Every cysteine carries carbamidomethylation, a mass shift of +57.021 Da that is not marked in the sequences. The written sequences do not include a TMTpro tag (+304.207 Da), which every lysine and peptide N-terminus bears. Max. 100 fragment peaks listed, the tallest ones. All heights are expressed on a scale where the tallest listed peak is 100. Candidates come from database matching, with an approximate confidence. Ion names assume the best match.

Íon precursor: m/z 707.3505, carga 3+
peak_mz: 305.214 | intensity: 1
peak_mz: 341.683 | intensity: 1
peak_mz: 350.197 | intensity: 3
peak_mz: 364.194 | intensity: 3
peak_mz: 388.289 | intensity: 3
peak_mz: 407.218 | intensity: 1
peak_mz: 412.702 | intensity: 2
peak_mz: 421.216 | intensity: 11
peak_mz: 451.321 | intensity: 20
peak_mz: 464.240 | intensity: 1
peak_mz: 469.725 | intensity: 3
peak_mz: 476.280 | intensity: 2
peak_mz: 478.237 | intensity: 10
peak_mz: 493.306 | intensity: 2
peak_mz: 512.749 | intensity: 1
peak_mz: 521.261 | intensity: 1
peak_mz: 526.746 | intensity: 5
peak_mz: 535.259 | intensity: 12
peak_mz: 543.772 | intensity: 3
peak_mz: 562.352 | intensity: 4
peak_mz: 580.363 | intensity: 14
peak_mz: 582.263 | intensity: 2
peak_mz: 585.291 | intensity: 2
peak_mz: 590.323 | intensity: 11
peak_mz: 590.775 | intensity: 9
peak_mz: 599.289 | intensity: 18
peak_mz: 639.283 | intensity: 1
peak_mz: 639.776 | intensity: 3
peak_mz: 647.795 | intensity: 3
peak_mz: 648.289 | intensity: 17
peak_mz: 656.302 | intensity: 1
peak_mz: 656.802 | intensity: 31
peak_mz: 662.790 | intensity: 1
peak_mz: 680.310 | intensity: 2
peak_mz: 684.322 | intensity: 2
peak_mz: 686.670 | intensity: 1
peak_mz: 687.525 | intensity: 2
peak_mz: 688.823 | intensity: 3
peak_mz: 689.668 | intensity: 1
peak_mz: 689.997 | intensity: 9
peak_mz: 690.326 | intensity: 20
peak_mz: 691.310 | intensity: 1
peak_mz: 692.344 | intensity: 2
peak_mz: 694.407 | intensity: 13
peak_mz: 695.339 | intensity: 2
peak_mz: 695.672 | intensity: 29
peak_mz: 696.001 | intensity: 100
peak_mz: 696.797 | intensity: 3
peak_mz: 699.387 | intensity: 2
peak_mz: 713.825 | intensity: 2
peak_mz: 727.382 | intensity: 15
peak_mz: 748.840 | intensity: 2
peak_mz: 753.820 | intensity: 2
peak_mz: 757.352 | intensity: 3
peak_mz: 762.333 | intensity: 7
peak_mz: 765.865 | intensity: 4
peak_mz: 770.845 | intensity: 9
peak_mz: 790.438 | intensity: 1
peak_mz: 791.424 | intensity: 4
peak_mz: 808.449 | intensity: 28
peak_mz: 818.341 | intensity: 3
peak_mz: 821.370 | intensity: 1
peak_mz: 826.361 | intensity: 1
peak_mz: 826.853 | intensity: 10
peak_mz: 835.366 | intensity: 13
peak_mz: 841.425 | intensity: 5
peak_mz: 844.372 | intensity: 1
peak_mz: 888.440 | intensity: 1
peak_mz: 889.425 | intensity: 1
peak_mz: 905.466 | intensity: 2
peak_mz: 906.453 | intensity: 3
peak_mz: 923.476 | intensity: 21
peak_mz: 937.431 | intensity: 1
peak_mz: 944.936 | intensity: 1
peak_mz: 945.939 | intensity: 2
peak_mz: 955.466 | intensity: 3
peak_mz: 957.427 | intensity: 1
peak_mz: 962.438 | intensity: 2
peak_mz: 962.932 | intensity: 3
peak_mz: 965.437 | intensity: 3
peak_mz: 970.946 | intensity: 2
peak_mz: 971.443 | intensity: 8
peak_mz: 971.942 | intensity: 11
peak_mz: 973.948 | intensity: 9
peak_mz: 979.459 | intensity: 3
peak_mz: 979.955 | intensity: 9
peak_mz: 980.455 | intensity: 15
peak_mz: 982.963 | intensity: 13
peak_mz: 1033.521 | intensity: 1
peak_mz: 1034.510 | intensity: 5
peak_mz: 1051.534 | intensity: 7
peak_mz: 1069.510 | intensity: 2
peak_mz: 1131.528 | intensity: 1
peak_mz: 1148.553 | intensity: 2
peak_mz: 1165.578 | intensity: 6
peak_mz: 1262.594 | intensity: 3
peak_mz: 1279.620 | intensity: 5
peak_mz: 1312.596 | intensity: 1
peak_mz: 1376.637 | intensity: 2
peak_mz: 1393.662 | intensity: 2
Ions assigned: y1 +K = 451.321; y2 +E = 580.363; y3 +N = 694.407; y4 +N = 808.449; y5 +D = 923.476; y6 +Q = 1051.534; y7 +N = 1165.578; y8 +N = 1279.620; y9 +N = 1393.662; y10(2+) +H = 765.865; b2 +GN = 476.280; b3 +N = 590.323; b4 +H = 727.382; b4(2+) = 364.194; b5 +N = 841.425; b5(2+) = 421.216; b6 +N = 955.466; b6(2+) = 478.237; b7 +N = 1069.510; b7(2+) = 535.259; b8(2+) +Q = 599.289; b9 +D = 1312.596; b9(2+) = 656.802; b10(2+) +N = 713.825; b11(2+) +N = 770.845; b12(2+) +E = 835.366; y2-18 = 562.352; y4-18 = 790.438; y4-17 = 791.424; y5-18 = 905.466; y5-17 = 906.453; y6-18 = 1033.521; y6-17 = 1034.510; y7-17 = 1148.553; y8-17 = 1262.594; y9-17 = 1376.637; y9-17(2+) = 688.823; y10-17(2+) = 757.352; b5-17(2+) = 412.702; b6-17(2+) = 469.725; b7-17(2+) = 526.746; b8-17(2+) = 590.775; b9-18(2+) = 647.795; b9-17(2+) = 648.289; b11-17(2+) = 762.333; b12-18(2+) = 826.361; b12-17(2+) = 826.853; a4 = 699.387; intact tag = 305.214
Rank 1: GNNHNNNQDNNEK
Confidence: 99%
PTMs: only the fixed ones
Theoretical neutral mass: 2119.0288 Da
Precursor error: +0.4 ppm
Intensity explained: 55%
Backbone bonds with an ion: 11 of 12
Protein: Uncharacterized protein (PF3D7_0706500, C0H4L6)
Residues: 1386-1398
Stretches of unproven order: G1-N2

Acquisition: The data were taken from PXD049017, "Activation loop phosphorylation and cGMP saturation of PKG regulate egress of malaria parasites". Species: Plasmodium falciparum 3D7. Sample details: strain: 3D7; material: schizonts; treatment: compound 2 for 2 h then washout for 15 min; extract: phosphopeptides (SMOAC TiO2 and Fe-NTA), high pH reversed-phase fraction; tmt mix: PKG-GFP control, pkg T695A and pkg T695E lines (rapamycin treated), 3 biological x 2 technical replicates; fraction: 4. Proteolysis: trypsin. Fragmentation was carried out by CID, with Orbitrap Eclipse as the instrument.